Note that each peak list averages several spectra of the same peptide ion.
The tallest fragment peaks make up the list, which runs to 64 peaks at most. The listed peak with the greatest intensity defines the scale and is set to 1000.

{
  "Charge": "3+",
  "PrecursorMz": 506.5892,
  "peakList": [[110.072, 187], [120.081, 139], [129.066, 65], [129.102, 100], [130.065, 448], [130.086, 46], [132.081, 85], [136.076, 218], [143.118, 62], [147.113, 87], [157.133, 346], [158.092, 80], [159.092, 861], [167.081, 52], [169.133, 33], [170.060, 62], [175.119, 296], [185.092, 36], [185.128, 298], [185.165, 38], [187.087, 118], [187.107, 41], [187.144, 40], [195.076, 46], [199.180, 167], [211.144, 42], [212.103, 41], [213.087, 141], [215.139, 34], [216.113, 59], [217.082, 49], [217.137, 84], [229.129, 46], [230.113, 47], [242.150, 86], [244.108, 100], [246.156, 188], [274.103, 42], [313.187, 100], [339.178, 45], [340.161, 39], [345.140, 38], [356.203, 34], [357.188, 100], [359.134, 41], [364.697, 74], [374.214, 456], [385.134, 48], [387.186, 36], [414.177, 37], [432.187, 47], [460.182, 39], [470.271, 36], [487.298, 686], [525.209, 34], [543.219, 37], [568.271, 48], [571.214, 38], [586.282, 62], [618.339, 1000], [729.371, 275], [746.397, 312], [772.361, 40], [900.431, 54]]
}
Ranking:
  LAQTDGWQMLQAR: high, 99%
Molecular formula: C65H104N20O20S | Monoisotopic mass: 1516.7456 Da | Intensity explained: 67% | Backbone bonds with an ion: 9 of 12 | Order not fixed by the main ion series: L1-A2, T4-G6
Ions assigned: a2 at 157.133, y1-NH3 at 158.092, Imm-W at 159.092, y1 at 175.119, b2 at 185.128, internal QT-H2O at 212.103, internal GW-CO at 216.113, internal TD at 217.082, y2-NH3 at 229.129, internal QT at 230.113, internal LQ at 242.150, internal GW at 244.108, y2 at 246.156, internal TDG at 274.103, b3 at 313.187, internal QTD at 345.140, y3-H2O at 356.203, y3-NH3 at 357.188, internal DGW at 359.134, y3 at 374.214, internal TDGW at 460.182, y4-NH3 at 470.271, y4 at 487.298, b6-H2O at 568.271, b6 at 586.282, y5 at 618.339, y6-NH3 at 729.371, y6 at 746.397, b7 at 772.361

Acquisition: The biological source of the sample is Escherichia coli. Fragmentation: HCD.